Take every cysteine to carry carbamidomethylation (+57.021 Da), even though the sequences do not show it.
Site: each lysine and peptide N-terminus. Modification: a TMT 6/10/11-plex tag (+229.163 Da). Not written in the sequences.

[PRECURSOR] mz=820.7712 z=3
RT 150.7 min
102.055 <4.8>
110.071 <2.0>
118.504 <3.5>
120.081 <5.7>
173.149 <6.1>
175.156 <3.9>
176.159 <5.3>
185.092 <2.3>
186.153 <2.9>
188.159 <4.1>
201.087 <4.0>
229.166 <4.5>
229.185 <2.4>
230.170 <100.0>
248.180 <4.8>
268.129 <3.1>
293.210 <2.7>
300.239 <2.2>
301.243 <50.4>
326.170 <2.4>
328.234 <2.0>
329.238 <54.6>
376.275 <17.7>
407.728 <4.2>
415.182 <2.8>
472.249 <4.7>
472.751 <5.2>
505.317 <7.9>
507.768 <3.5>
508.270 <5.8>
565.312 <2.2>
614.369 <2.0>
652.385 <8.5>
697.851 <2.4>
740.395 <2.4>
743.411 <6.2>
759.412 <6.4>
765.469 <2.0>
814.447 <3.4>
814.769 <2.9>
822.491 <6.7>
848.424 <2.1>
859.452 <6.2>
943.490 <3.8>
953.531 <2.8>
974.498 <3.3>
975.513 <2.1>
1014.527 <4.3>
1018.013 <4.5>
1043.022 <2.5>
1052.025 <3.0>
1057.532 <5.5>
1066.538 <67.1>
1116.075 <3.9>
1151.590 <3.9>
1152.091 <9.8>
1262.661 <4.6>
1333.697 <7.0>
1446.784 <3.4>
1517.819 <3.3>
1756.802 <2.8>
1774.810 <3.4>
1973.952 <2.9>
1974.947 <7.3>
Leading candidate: no peptide assigned
Observed mass: 2459.292 Da

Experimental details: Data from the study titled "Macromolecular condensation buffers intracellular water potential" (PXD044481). Species of origin: Mus musculus. Sample details: material: primary lung fibroblasts; tmt channels: control, hypoosmotic, hyperosmotic, low temperature, high temperature (duplicates) mixed in one run. Protein cleavage by trypsin. Fragmentation: HCD; instrument: Q Exactive.